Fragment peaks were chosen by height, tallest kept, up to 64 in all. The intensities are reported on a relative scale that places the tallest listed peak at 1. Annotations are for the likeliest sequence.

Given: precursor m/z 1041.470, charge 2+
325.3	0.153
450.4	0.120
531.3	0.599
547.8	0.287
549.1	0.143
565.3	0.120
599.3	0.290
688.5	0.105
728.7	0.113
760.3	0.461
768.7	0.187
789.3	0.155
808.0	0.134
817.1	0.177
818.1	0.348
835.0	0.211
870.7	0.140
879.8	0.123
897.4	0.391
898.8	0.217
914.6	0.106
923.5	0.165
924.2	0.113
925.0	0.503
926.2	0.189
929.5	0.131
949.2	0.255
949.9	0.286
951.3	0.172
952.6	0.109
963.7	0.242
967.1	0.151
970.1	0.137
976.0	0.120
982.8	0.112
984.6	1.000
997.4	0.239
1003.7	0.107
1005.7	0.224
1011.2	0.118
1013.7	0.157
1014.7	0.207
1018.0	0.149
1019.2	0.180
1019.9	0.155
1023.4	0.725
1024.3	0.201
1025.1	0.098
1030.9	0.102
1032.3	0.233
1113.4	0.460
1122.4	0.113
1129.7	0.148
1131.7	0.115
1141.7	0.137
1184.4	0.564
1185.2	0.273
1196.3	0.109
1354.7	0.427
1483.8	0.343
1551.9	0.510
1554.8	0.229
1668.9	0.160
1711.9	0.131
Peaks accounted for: 531.3 (y4), 760.3 (y6), 897.4 (y7), 984.6 (y8), 1113.4 (y9), 1184.4 (y10), 1354.7 (y11), 1483.8 (y12), 1554.8 (y13), 1668.9 (y14), 835.0 (y14 2+), 870.7 (y15 2+), 599.3 (b7), 1551.9 (b15), 1711.9 (b16), 325.3 (b4-H2O), 1032.3 (prec-H2O 2+), 1185.2 (y10 M+1)
Assignment: (+42.01)-AATGANAEK(+42.01)AESHNDC(+57.02)PVR
P(correct): 0.99
Elemental formula: C83H132N28O33S
Theoretical neutral mass: 2080.9232 Da
Bonds covered: 12 of 18
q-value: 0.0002
From protein: Uridine phosphorylase 1 (UPP1, Q16831)
Location: 2-20
Species: Homo sapiens
Order not fixed by the main ion series: A1-G4, N14-D15, P17-R19

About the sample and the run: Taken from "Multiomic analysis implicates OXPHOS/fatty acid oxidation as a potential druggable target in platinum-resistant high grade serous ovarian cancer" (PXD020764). The sample originates from Homo sapiens. Peptides were generated by digestion with trypsin. Fragment spectra were generated by CID and measured on Orbitrap Fusion. Fragment tolerance: 0.5 m/z.